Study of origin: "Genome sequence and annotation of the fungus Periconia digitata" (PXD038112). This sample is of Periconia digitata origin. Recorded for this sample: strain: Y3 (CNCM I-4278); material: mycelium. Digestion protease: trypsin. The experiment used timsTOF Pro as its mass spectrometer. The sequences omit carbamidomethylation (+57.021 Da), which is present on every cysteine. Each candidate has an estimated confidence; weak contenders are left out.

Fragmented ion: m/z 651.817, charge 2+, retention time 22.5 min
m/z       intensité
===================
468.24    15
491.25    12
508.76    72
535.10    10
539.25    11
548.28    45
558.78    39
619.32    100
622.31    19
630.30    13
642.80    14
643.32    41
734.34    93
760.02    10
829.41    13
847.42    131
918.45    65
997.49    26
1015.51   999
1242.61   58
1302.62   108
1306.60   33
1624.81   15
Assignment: WTPALDAGTSAGR
Chance of being right: 0.99
PTMs: none; Molecular formula: C56H87N17O19; Calculated mass: 1301.6364 Da; Share of listed intensity explained: 79%; Taxon: Periconia digitata; Observed mass: 1301.619 Da
Fragment assignments: y11 1015.51, y9 847.42, y7 619.32, y8 734.34, y10 918.45, y6 548.28, y12++ 558.78, y11-H2O 997.49, PALDA internal 468.24, y9-H2O 829.41, y5 491.25